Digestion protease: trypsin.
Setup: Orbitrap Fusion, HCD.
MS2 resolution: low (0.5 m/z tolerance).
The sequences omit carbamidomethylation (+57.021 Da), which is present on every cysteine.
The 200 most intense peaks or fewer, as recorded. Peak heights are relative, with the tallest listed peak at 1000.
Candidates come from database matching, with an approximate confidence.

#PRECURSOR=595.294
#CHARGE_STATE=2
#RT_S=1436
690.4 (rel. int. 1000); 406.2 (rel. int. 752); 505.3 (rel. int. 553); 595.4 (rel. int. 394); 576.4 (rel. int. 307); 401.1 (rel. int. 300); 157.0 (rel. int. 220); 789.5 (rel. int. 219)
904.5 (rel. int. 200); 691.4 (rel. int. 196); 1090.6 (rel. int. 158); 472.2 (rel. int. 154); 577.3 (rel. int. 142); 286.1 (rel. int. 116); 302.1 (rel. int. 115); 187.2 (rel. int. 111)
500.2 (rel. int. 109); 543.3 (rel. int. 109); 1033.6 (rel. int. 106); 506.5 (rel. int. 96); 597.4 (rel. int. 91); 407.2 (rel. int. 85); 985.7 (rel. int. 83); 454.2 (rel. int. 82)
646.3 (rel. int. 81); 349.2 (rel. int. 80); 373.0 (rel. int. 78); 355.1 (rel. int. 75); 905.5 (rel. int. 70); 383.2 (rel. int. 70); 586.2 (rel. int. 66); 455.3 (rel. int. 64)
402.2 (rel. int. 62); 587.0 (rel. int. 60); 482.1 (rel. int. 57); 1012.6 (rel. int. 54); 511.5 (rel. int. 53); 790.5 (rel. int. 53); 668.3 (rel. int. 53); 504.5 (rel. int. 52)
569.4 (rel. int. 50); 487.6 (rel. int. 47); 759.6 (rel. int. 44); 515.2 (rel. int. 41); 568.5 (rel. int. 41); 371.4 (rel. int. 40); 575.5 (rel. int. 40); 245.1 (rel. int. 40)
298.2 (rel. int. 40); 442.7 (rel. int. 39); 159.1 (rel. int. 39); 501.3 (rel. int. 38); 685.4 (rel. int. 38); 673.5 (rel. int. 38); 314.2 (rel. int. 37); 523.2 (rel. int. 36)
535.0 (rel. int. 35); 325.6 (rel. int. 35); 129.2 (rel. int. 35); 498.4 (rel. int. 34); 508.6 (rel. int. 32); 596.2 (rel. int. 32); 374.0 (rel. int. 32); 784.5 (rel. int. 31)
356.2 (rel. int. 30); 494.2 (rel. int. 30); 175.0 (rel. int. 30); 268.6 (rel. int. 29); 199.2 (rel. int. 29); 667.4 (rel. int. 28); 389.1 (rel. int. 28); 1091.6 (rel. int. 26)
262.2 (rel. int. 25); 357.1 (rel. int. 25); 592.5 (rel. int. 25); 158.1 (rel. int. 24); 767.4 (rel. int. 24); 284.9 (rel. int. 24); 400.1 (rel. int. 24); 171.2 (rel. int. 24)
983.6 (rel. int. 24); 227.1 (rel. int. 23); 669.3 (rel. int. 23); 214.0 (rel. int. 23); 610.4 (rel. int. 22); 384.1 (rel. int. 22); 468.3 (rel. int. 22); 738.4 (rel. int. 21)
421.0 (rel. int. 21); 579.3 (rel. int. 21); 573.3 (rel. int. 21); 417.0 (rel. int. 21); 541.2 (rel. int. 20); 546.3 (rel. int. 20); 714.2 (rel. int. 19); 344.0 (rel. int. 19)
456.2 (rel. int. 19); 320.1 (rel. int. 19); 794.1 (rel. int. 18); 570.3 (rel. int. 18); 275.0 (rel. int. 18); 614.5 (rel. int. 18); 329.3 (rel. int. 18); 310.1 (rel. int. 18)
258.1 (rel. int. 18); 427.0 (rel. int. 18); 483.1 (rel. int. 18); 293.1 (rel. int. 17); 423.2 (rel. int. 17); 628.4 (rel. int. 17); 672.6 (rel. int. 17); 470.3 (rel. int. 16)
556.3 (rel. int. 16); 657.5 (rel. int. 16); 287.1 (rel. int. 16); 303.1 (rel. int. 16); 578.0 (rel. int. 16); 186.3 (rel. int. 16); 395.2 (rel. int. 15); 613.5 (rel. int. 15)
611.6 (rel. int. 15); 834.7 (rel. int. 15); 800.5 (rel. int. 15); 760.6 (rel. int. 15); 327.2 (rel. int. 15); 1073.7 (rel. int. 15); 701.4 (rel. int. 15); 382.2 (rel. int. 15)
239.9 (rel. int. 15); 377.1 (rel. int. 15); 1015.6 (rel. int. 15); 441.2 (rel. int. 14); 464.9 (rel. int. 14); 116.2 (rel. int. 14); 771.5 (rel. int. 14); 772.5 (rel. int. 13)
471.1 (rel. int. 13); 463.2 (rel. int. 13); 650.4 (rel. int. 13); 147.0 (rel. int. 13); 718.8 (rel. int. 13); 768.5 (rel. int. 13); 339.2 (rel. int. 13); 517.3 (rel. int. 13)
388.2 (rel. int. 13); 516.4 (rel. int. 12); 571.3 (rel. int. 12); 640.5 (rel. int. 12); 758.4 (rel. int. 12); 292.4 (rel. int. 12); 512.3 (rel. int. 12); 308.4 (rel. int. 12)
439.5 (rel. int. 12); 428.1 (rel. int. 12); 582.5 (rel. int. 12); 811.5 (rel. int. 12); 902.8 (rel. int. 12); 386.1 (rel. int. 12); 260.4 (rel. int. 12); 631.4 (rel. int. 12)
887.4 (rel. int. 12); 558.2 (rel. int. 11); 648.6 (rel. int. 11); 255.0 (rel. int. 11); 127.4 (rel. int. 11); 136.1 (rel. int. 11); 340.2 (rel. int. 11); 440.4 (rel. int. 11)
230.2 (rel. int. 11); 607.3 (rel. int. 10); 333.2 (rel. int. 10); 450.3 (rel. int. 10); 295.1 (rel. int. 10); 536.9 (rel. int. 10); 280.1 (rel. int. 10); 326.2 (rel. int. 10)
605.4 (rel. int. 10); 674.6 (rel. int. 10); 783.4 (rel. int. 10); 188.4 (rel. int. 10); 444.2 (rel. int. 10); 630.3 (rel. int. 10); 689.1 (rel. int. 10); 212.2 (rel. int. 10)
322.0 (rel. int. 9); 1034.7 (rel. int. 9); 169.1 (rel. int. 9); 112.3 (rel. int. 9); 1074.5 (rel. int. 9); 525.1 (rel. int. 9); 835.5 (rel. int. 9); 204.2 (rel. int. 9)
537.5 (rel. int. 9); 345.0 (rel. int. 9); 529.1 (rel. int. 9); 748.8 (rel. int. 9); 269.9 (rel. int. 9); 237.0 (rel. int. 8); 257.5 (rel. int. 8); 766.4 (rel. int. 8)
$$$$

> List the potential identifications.
VGEDVNAVGSSR [0.99]

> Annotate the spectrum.
- 129.2: a2
- 157.0: b2
- 262.2: y2
- 286.1: b3
- 349.2: y3
- 383.2: b4-H2O
- 384.1: b4-H2O isotope
- 401.1: b4
- 402.2: b4 isotope
- 406.2: y4
- 407.2: y4 isotope
- 472.2: a5
- 500.2: b5
- 501.3: b5 isotope
- 505.3: y5
- 576.4: y6
- 577.3: y6 isotope
- 668.3: b7-NH3
- 669.3: b7-NH3 isotope
- 685.4: b7
- 690.4: y7
- 691.4: y7 isotope
- 767.4: b8-NH3
- 768.5: b8-NH3 isotope
- 784.5: b8
- 789.5: y8
- 790.5: y8 isotope
- 904.5: y9
- 905.5: y9 isotope
- 1033.6: y10
- 1034.7: y10 isotope
- 1090.6: y11
- 1091.6: y11 isotope

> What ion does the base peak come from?
mz=690.4; ion=y7; description=the last 7 residues (NAVGSSR), charge 1+

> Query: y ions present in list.
y2, y3, y4, y5, y6, y7, y8, y9, y10 and y11.

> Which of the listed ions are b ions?
b2, b3, b4, b5, b7 and b8.